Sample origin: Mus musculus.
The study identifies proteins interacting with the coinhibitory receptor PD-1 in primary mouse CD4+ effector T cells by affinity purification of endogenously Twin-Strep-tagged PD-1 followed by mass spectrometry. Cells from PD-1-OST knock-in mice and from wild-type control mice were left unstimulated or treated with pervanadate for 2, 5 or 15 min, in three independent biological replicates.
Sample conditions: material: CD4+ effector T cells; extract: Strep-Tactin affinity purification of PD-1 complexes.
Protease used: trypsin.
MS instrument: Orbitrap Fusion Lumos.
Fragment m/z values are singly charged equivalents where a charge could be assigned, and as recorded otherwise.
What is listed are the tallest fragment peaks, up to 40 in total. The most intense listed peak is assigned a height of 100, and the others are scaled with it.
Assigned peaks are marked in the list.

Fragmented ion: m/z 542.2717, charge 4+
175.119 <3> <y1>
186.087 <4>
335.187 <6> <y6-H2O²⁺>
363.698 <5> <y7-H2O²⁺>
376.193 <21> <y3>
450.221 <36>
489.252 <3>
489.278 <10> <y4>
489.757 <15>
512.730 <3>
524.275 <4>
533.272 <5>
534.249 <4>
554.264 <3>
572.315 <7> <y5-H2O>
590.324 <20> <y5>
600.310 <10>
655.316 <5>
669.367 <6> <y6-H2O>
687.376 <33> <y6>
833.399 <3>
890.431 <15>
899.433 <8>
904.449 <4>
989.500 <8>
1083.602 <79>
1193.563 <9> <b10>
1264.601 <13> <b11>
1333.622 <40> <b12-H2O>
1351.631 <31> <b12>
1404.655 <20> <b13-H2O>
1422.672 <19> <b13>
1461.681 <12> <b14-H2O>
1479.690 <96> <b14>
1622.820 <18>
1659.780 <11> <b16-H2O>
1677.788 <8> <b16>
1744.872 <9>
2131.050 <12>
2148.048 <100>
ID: LRQEQENHGTASAGPTLSNR, highly likely, 90%
Formula: C87H144N32O33
Mass error: +0.2 ppm
Share of listed intensity explained: 52%
Bond coverage: 9 of 19
Protein match: Protein phosphatase Slingshot homolog 2 (Ssh2, Q5SW75)
Protein positions: 877-896